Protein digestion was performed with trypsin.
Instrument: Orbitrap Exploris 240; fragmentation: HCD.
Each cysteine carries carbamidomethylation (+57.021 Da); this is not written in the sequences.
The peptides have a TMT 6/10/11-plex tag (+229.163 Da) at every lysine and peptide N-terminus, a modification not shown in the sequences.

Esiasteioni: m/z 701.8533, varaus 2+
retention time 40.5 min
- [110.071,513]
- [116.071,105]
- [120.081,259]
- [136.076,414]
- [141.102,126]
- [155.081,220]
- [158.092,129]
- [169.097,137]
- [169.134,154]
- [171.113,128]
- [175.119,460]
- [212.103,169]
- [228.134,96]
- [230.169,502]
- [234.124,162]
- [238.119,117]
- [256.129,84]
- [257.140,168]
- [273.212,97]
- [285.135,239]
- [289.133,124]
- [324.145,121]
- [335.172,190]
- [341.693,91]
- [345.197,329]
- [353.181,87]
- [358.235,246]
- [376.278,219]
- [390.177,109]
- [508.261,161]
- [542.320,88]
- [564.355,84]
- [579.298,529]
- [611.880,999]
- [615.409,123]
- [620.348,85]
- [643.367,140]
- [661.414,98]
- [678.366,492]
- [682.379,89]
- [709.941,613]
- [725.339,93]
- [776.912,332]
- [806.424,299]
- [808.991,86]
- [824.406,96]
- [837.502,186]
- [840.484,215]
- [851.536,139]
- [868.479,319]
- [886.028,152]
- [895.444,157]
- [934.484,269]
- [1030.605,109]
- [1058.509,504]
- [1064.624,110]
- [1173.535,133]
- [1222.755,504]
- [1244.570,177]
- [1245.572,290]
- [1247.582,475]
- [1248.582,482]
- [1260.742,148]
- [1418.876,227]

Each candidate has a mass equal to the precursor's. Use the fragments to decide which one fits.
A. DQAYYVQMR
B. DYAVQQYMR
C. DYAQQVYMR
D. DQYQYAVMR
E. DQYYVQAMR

Chosen: B (DYAVQQYMR). The b and y ion matches total 3 for A, 11 for B, 8 for C, 3 for D and 3 for E.

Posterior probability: 99%
Peak annotations: immonium Y (136.076); y1-NH3 (158.092); y1 (175.119); tag ion (230.169); y2-NH3 (289.133); b1 (345.197); b2 (508.261); b3 (579.298); b4 (678.366); y5 (725.339); b5 (806.424); y6 (824.406); y7 (895.444); b6 (934.484); y8 (1058.509)